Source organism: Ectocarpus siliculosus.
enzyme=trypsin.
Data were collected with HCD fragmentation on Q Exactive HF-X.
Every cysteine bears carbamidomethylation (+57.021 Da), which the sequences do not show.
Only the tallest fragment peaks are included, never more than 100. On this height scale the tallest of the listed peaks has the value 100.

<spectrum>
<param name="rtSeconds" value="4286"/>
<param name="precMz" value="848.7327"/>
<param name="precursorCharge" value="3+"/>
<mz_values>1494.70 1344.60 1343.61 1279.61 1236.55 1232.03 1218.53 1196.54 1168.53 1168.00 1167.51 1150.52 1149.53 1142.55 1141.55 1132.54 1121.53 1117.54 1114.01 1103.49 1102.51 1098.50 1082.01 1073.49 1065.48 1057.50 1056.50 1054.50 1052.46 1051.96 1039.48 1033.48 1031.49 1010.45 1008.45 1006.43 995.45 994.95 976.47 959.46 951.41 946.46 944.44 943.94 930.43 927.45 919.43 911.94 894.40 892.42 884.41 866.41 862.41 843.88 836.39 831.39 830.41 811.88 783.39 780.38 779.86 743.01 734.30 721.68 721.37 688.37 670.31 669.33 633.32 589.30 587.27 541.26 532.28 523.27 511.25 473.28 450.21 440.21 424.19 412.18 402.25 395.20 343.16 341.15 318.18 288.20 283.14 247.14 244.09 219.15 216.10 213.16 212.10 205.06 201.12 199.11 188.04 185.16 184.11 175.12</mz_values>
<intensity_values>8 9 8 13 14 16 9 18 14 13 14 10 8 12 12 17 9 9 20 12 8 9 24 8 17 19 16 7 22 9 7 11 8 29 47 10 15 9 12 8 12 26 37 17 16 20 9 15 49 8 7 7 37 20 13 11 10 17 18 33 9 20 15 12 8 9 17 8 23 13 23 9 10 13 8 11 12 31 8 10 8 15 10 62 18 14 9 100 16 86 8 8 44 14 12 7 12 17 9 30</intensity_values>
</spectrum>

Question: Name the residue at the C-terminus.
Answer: R (arginine).

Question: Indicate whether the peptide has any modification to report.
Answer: Yes - oxidation on M17 and oxidation on M20.

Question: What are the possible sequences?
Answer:
#1 VFAPNEVTGASQFWYLM[Oxidation]HQM[Oxidation]R: almost certain

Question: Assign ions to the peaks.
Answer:
m/z 175.12: y1
m/z 216.10: int GAS
m/z 219.15: a2
m/z 247.14: b2
m/z 283.14: int APN
m/z 318.18: b3
m/z 341.15: int PNE
m/z 343.16: int NEV
m/z 412.18: int APNE
m/z 440.21: int PNEV
m/z 450.21: y3
m/z 523.27: y4-64
m/z 541.26: int PNEVT
m/z 587.27: y4
m/z 670.31: y5-64
m/z 743.01: y18(3+)
m/z 779.86: y11(2+)
m/z 783.39: y6-64
m/z 811.88: y13-64(2+)
m/z 843.88: y13(2+)
m/z 862.41: y14-64(2+)
m/z 894.40: y14(2+)
m/z 911.94: y15-64(2+)
m/z 943.94: y15(2+)
m/z 944.44: y15(2+) iso1
m/z 946.46: y7-64
m/z 1010.45: y7
m/z 1033.48: y17-64(2+)
m/z 1039.48: b18-17(2+)
m/z 1056.50: b11-17
m/z 1057.50: b11-17 iso1
m/z 1065.48: y17(2+)
m/z 1082.01: y18-64(2+)
m/z 1114.01: y18(2+)
m/z 1132.54: y8-64
m/z 1149.53: y19(2+)
m/z 1196.54: y8
m/z 1279.61: y9-64
m/z 1343.61: y9
m/z 1494.70: y11-64